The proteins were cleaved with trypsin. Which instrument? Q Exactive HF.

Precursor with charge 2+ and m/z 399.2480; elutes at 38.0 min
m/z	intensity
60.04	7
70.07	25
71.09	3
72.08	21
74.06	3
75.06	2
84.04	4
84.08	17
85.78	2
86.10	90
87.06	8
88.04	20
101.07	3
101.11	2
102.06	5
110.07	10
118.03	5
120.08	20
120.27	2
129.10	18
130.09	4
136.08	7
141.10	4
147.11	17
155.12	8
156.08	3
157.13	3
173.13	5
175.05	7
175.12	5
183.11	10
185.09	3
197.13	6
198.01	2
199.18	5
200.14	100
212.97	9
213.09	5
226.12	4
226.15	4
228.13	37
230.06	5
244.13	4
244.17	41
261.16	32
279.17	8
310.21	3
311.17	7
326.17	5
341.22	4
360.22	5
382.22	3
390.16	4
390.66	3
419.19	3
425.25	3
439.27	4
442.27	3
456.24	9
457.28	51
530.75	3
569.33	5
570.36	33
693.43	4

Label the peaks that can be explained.
147.11 [y1], 261.16 [y2], 360.22 [y3], 457.28 [y4], 570.36 [y5], 228.13 [b2], 341.22 [b3], 129.10 [y1-H2O], 130.09 [y1-NH3], 244.13 [y2-NH3], 87.06 [a1], 200.14 [a2], 197.13 [int PV], 310.21 [int IPV], 311.17 [int PVN], 70.07 [immonium P], 72.08 [immonium V], 84.08 [immonium K-NH3], 86.10 [immonium L/I], 101.11 [immonium K]

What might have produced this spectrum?
NIIPVNK
How sure: 0.99
Alternative assignments: none found

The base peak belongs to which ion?
It is a2 at m/z 200.14: the first 2 residues (NI), charge 1+, minus CO.

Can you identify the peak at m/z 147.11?
m/z 147.11 is y1: the last residue (K), charge 1+.

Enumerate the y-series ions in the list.
y1, y2, y3, y4 and y5.